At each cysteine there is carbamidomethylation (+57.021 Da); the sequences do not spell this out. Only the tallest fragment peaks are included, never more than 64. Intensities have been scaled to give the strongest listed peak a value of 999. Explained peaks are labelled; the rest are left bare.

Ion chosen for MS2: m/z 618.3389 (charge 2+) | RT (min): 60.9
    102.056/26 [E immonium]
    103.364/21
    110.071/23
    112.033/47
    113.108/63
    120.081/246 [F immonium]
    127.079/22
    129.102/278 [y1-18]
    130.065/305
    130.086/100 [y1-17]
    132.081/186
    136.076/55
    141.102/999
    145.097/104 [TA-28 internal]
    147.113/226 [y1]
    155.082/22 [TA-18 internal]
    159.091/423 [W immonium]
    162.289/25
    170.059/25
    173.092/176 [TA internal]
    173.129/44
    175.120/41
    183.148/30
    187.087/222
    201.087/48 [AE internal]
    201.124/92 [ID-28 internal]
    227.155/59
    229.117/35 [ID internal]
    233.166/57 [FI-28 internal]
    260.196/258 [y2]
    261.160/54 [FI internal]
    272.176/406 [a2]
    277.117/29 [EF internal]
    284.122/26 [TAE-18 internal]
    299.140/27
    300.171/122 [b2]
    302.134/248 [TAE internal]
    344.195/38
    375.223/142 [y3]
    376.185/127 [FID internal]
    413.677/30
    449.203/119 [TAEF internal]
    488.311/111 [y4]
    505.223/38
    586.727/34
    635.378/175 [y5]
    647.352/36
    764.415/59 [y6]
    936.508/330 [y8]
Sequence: LWTAEFIDLK
Estimated confidence: 0.99
Theoretical neutral mass: 1234.6598 Da; Precursor mass error: +2.8 ppm; Bond coverage: 7 of 9; Measured neutral mass: 1234.663 Da; Order not shown by the fragments: L1-W2, T3-A4

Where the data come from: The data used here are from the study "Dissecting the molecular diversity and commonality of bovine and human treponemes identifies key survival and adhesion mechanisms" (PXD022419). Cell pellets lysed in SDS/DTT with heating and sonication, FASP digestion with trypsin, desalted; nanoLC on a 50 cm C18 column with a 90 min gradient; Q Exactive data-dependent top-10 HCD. Experimental condition: organism: Treponema pedis; material: cell pellet. The protease here was trypsin. Measurements were performed with Q Exactive as the instrument.